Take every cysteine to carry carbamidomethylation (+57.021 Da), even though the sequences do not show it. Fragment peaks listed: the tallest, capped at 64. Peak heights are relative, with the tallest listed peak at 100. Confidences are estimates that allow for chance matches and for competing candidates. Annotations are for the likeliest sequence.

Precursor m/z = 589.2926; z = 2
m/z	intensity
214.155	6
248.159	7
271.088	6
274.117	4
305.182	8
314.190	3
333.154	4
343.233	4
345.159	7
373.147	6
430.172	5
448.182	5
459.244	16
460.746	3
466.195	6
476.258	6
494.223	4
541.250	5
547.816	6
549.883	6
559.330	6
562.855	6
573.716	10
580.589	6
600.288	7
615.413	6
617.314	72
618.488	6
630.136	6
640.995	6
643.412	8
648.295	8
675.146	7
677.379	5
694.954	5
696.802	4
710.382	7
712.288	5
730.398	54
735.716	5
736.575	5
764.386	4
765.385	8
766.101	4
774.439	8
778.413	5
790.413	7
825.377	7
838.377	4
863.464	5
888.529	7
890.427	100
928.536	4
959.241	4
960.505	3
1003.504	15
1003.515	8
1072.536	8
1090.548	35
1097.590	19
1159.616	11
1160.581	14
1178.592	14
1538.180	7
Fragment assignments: 459.244 -> y(3); 617.314 -> y(5); 730.398 -> y(6); 890.427 -> y(7); 1003.515 -> y(8); 1090.548 -> y(9); 448.182 -> b(4); 600.288 -> y(5)-NH3; 1072.536 -> y(9)-H2O; 430.172 -> b(4)-H2O; 838.377 -> b(8)-H2O; 345.159 -> int CLA
Proposed sequence: SSLCLASHFR (99%)
Mods: only the fixed ones
Bonds covered: 6 of 9
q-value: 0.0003
Source protein: Fanconi anemia group D2 protein homolog (Fancd2, Q80V62)
Measured neutral mass: 1176.571 Da
Peptide ends: one end was not made by the enzyme
Stretches of unproven order: A6-S7, H8-R10

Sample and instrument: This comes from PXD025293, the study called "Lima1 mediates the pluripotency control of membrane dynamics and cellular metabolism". Taxon: Mus musculus. The digest was prepared with trypsin. Source instrument: timsTOF Pro. Charge deconvolution was applied to those fragments whose charge was readable.